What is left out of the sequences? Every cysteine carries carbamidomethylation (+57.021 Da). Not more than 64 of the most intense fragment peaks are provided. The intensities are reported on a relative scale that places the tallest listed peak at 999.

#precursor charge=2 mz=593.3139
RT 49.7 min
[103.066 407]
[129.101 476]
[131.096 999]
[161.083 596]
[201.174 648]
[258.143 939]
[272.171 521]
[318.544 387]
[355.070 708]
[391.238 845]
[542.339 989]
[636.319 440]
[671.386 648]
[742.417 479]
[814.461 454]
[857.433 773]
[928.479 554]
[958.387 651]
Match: SGLADAEAAKPR
P(correct): 99%
Modifications: none; Calculated monoisotopic mass: 1184.6149 Da; Bond coverage: 5 of 11; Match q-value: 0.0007; Neutral mass: 1184.613 Da; Order taken from the database: S1-L3, A4-D5, A8-K10, P11-R12
Marked peaks:
542.34 → y5
258.14 → b3
671.39 → y6
928.48 → y9
272.17 → y2
742.42 → y7

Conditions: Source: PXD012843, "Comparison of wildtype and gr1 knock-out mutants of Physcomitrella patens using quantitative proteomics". The sample is from Physcomitrium patens. Recorded for this sample: material: protonema; treatment: low light; mixed genotypes: wild type background (plastid roGFP2 sensor line) and gr1 knockout. The proteins had been digested by trypsin. The instrument in this experiment was Q Exactive; ions were fragmented by HCD.